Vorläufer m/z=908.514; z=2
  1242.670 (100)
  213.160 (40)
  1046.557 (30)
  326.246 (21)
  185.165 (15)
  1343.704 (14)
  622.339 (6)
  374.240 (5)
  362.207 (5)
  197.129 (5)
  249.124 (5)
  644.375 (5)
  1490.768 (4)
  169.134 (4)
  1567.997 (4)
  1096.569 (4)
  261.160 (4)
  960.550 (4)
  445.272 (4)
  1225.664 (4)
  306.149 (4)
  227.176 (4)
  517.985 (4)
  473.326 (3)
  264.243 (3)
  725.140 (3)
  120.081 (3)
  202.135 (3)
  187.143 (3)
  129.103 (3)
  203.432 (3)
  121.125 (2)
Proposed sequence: VLLFTPVSSDLAQANLK [confident]
PTMs: none
Elemental formula: C83H138N20O25
Theoretical neutral mass: 1815.0142 Da
Bonds covered: 8 of 16
Residues whose order the peaks leave open: V1-L2, P6-V7, S8-L11, A12-Q13, N15-K17
Fragment assignments: y3 374.240; y4 445.272; y6 644.375; y10 1046.557; y12 1242.670; y13 1343.704; y14 1490.768; b2 213.160; b3 326.246; y1-H2O 129.103; b12-H2O 1225.664; a2 185.165; int PV-CO 169.134; int PV 197.129; int LL 227.176; int FT 249.124; int LF 261.160; int LFT 362.207; imm(F) 120.081

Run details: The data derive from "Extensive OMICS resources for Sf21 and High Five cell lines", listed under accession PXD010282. The study covers Spodoptera frugiperda and Trichoplusia ni. Digestion enzyme: trypsin. Fragment peaks have been charge-reduced to 1+ wherever their charge could be determined.